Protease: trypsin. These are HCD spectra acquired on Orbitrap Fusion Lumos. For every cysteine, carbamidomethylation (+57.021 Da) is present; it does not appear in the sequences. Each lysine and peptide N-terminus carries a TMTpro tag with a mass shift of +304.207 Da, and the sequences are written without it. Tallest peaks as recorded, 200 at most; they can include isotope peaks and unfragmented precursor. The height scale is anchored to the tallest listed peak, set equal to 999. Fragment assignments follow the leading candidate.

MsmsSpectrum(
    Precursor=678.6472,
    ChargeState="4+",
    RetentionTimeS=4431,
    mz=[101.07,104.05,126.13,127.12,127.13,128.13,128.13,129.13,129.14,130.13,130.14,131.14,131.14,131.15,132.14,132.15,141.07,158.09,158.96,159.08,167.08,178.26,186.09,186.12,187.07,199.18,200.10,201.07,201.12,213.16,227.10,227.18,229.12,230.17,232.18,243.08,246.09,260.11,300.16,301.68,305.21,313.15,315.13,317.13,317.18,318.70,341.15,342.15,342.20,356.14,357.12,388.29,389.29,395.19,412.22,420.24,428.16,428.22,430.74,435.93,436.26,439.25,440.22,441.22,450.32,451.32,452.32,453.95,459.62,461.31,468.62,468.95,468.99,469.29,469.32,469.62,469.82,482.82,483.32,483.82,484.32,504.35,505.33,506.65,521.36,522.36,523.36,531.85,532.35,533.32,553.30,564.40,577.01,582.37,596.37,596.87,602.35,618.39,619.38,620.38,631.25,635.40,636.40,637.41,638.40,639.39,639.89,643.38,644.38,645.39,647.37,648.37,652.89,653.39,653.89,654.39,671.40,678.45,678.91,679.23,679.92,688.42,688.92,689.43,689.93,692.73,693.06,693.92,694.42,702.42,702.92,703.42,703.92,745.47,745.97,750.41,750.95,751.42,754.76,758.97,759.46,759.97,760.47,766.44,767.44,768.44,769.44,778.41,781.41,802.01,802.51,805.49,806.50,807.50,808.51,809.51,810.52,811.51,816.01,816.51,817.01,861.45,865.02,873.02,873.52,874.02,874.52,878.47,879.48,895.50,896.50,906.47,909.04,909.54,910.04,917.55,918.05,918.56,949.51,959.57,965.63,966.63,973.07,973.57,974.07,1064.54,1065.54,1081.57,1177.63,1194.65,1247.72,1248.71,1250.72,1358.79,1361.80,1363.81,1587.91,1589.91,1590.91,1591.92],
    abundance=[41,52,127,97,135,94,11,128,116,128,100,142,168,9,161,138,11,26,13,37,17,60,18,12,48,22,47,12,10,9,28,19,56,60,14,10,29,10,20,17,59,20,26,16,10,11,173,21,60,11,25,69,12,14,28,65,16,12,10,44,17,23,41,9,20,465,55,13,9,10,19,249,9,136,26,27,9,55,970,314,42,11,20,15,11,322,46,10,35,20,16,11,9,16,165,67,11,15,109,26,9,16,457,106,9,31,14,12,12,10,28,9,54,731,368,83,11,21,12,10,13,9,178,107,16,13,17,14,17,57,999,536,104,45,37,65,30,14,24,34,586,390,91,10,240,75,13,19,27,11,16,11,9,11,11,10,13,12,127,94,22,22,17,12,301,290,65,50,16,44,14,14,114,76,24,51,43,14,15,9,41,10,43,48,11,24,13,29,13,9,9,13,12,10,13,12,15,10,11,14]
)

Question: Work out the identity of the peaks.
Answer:
101.07,Q immonium
104.05,M immonium
126.13,reporter
127.12,reporter
127.13,reporter
128.13,reporter
128.13,reporter
129.13,reporter
129.14,reporter
130.13,reporter
130.14,reporter
131.14,reporter
131.14,reporter
131.15,reporter
132.14,reporter
132.15,reporter
158.09,internal NA-CO
159.08,internal DA-CO
186.09,internal NA
187.07,internal DA
199.18,internal LL-CO
200.10,internal AQ
201.12,internal LD-CO
213.16,internal VL
227.10,internal PE
227.18,internal LL
229.12,internal LD
246.09,internal MN
260.11,internal QM
300.16,internal LDA
305.21,whole tag
315.13,internal DAQ
317.13,internal MNA
318.70,y3^2
341.15,internal PEN
342.15,internal PEN 13C
342.20,internal LLD
420.24,b1
428.22,internal LDAQ
440.22,internal PENV
441.22,internal PENV 13C
451.32,y1
452.32,y1 13C
483.32,b3^2
483.82,b3^2 13C
484.32,b3^2 13C2
504.35,y2-H2O
505.33,a2
522.36,y2
523.36,y2 13C
531.85,b4^2
533.32,b2
553.30,internal PENVL
596.37,b5^2
596.87,b5^2 13C
618.39,y3-H2O
619.38,y3-NH3
620.38,y3-NH3 13C
636.40,y3
637.41,y3 13C
638.40,y3 13C2
653.39,b6^2
653.89,b6^2 13C
654.39,b6^2 13C2
693.92,b7-H2O^2
694.42,b7-H2O^2 13C
702.92,b7^2
703.42,b7^2 13C
703.92,b7^2 13C2
750.41,y4-NH3
750.95,b8-NH3^2
759.46,b8^2
759.97,b8^2 13C
760.47,b8^2 13C2
767.44,y4
768.44,y4 13C
769.44,y4 13C2
816.01,b9^2
816.51,b9^2 13C
817.01,b9^2 13C2
873.52,b10^2
874.02,b10^2 13C
874.52,b10^2 13C2
878.47,y5-NH3
879.48,y5-NH3 13C
895.50,y5
896.50,y5 13C
909.04,b11^2
909.54,b11^2 13C
910.04,b11^2 13C2
949.51,y6-NH3
965.63,b3
966.63,b3 13C
973.07,b12^2
973.57,b12^2 13C
974.07,b12^2 13C2
1064.54,y7-NH3
1065.54,y7-NH3 13C
1081.57,y7
1177.63,y8-NH3
1194.65,y8

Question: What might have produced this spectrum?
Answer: DLKPENVLLDAQMNAK (99%)

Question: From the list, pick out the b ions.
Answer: b1, b2, b3, b4, b5, b6, b7, b8, b9, b10, b11 and b12.

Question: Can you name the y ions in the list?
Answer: y1, y2, y3, y4, y5, y7 and y8.